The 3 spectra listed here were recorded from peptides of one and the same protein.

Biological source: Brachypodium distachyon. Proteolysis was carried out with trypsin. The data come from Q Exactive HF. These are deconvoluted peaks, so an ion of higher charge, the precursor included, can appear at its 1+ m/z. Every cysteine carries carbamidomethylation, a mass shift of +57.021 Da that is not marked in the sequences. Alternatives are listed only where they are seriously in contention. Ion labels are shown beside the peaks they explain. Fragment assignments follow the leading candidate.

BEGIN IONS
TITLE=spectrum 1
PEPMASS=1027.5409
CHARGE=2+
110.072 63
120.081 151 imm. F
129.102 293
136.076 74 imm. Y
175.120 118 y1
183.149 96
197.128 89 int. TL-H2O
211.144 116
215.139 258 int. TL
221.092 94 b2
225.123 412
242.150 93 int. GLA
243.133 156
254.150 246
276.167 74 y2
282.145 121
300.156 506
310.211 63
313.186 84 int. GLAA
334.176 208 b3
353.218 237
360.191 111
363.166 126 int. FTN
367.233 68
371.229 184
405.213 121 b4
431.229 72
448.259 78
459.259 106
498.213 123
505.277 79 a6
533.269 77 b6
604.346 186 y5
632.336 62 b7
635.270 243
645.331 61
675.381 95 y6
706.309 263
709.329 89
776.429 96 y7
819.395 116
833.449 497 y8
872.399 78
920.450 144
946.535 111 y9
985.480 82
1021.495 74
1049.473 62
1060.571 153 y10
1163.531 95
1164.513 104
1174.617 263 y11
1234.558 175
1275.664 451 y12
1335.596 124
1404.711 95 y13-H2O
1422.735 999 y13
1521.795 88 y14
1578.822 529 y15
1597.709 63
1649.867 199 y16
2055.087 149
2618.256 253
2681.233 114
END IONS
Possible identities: {"YGLAAGVFTNNLGTANTLTR": "secure, 99%"}

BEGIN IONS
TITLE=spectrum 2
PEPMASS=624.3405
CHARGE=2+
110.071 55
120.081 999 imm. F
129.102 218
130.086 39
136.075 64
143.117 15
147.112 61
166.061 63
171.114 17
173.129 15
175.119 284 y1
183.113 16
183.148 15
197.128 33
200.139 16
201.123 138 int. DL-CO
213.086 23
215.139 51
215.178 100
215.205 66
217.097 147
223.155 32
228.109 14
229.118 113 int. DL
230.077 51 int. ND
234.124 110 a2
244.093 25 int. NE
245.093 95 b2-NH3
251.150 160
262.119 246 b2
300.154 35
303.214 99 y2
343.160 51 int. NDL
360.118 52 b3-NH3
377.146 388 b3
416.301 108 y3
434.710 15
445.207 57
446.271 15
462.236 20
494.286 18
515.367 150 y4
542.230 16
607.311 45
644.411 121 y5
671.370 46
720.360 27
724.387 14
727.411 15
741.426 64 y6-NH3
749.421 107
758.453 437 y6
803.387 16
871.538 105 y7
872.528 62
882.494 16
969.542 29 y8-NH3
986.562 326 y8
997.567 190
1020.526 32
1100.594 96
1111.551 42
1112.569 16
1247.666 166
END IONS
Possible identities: {"FNDLNEVIKR": "secure, 99%"}

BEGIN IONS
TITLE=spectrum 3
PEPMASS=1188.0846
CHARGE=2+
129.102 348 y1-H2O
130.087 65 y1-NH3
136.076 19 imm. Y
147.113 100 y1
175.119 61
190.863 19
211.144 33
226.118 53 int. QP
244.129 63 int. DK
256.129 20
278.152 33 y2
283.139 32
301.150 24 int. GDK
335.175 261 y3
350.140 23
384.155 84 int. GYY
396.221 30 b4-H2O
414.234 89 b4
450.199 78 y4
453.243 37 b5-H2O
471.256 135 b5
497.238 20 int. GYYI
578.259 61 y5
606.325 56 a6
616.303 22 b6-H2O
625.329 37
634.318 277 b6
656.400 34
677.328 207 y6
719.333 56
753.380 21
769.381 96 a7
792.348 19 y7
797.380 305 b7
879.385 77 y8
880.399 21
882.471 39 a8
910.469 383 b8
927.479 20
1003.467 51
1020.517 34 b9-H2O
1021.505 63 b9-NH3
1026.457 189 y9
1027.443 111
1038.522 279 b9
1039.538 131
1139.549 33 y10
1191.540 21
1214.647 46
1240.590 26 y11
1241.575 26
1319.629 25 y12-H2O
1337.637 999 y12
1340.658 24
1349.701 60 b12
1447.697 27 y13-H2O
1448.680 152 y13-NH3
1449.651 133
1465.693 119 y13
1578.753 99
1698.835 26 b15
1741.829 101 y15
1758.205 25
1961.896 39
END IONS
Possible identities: {"LGDKGYYIQPTIFSDVQDGMK": "secure, 99%"}

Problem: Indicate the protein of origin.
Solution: Aldehyde dehydrogenase domain-containing protein (LOC100833155, I1GZ41).

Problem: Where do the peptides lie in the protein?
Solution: LGDKGYYIQPTIFSDVQDGMK (421-441), FNDLNEVIKR (457-466), YGLAAGVFTNNLGTANTLTR (472-491).

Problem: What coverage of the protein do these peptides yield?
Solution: 51 of its 548 residues (9%).